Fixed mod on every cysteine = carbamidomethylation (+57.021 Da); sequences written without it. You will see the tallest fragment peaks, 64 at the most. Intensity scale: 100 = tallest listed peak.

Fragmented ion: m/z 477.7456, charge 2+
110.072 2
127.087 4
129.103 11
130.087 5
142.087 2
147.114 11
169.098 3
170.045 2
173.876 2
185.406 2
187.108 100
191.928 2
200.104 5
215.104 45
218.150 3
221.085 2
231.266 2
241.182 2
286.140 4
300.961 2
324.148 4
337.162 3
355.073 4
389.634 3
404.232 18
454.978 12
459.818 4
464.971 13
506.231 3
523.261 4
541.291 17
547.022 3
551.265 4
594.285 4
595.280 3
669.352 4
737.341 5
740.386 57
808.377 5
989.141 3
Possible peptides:
  DVAQHWAK [very high]
Matched intensity: 80%; Bond coverage: 6 of 7; From protein: NF-kappa-B inhibitor-interacting Ras-like protein 2 (NKIRAS2, Q9NYR9); Precursor neutral mass: 953.477 Da
What each peak is: 110.072 -> imm(H), 129.103 -> y1-H2O, 130.087 -> y1-NH3, 147.114 -> y1, 187.108 -> a2, 200.104 -> int AQ, 215.104 -> b2, 218.150 -> y2, 286.140 -> b3, 324.148 -> int HW, 337.162 -> int AQH, 404.232 -> y3, 523.261 -> a5, 541.291 -> y4, 551.265 -> b5, 669.352 -> y5, 737.341 -> b6, 740.386 -> y6, 808.377 -> b7

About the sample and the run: The sample under study is from Homo sapiens. Fragmentation mode: HCD.